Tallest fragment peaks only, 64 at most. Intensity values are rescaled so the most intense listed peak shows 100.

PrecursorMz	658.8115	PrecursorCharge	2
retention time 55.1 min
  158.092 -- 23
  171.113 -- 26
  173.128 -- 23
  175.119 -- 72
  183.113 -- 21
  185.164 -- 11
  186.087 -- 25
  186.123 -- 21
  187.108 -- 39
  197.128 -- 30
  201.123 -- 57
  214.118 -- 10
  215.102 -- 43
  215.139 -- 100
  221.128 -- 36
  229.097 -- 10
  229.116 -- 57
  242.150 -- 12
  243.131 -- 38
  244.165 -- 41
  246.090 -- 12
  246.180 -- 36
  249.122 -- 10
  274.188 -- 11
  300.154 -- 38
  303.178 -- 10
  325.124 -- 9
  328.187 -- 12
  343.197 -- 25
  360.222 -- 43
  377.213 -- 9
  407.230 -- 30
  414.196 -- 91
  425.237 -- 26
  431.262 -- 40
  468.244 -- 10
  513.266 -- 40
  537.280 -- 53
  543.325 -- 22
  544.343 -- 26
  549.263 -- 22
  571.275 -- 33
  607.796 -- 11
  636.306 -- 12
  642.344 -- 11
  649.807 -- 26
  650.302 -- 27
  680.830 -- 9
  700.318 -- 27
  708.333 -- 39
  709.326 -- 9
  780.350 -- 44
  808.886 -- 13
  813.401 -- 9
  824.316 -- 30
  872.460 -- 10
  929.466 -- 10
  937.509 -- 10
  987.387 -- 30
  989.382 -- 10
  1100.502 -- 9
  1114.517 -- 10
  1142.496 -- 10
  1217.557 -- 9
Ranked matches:
#1 VAAASSVGDSGFAR with a sodium ion in place of a proton (+21.982 Da); the site is not settled (very low)
Marked peaks:
158.092,y1-NH3
171.113,b2
175.119,y1
242.150,b3
537.280,y5
649.807,prec-H2O++
650.302,prec-NH3++
780.350,b9
1217.557,y13

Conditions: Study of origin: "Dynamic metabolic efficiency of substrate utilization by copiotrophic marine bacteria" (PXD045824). Species listed for the study: Alteromonas macleodii and Ruegeria pomeroyi DSS-3. The sample: strain: DSS-3; material: cells; medium: acetate. Protease used: trypsin. Acquisition instrument: Orbitrap Fusion.